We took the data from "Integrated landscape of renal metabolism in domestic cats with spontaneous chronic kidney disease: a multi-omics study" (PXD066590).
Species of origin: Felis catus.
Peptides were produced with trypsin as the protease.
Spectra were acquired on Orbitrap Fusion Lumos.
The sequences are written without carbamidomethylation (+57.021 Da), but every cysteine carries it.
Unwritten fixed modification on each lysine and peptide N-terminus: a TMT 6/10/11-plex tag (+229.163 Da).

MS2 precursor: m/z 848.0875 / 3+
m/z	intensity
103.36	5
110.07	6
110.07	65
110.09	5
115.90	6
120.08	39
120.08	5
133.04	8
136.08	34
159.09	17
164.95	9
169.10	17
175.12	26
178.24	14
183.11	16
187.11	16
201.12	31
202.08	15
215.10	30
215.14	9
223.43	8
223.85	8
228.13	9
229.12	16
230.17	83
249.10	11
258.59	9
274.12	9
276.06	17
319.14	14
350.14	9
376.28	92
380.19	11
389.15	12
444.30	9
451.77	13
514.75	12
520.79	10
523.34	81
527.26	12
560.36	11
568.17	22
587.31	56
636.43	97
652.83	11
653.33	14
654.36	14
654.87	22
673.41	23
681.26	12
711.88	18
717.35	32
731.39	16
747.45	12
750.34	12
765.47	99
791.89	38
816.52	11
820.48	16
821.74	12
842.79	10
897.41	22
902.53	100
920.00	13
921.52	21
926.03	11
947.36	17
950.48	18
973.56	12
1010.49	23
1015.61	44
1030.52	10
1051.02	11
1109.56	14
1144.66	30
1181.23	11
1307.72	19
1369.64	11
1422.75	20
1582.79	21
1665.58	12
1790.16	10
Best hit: LTGATFTHDMEVIFYPGEER
Reliability: 99%
PTMs: only the fixed ones | Elemental formula: C112[13C]4H173N26[15N]O35S | Calculated monoisotopic mass: 2541.2413 Da | Precursor mass error: -0.2 ppm | Share of listed intensity explained: 29% | Cleavages seen: 11 of 19 | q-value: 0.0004 | Order not shown by the fragments: L1-T2, G3-T5, H8-D9, Y15-E19
Fragment annotation: 110.07 -> immonium H, 120.08 -> immonium F, 136.08 -> immonium Y, 175.12 -> y1, 230.17 -> tag ion, 444.30 -> b2, 520.79 -> b8-H2O 2+, 587.31 -> b9 2+, 652.83 -> b10 2+, 653.33 -> b10 2+ iso1, 673.41 -> b5, 717.35 -> b11 2+, 750.34 -> y6, 820.48 -> b6, 897.41 -> y7, 921.52 -> b7, 1010.49 -> y8, 1109.56 -> y9, 1369.64 -> y11